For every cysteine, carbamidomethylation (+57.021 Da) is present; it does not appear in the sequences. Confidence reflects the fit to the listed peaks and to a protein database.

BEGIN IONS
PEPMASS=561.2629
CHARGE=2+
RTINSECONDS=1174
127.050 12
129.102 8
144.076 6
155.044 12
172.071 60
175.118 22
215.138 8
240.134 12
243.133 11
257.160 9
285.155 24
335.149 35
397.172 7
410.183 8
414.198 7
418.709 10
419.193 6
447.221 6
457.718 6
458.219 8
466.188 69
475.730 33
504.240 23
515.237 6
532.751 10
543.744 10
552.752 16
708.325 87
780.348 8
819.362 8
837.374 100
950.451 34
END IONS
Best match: GNLEK(gg)MCR
How sure: confident
Modifications: a diglycine remnant of ubiquitin on K5
Calculated monoisotopic mass: 1120.5117 Da
Error: -0.4 ppm
Share of listed intensity explained: 83%
Backbone bonds with an ion: 7 of 7
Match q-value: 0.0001
Observed mass: 1120.511 Da
Peak assignments: 175.12 y1 | 335.15 y2 | 466.19 y3 | 708.33 y4 | 837.37 y5 | 950.45 y6 | 475.73 y6++ | 532.75 y7++ | 172.07 b2 | 285.16 b3 | 414.20 b4 | 819.36 y5-H2O | 410.18 y5-H2O++ | 155.04 b2-NH3 | 397.17 b4-NH3 | 144.08 a2 | 257.16 a3 | 552.75 precursor-NH3++ | 215.14 internal LE-CO | 243.13 internal LE

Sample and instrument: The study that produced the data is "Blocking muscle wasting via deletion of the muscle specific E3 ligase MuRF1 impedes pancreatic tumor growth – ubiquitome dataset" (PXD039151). Source organism: Mus musculus. The sample: material: tibialis anterior muscle (pooled); extract: diGly (K-ε-GG) ubiquitin remnant peptide enrichment. Protease for the digest: trypsin. Instrument = Orbitrap Fusion Lumos; fragmentation = HCD.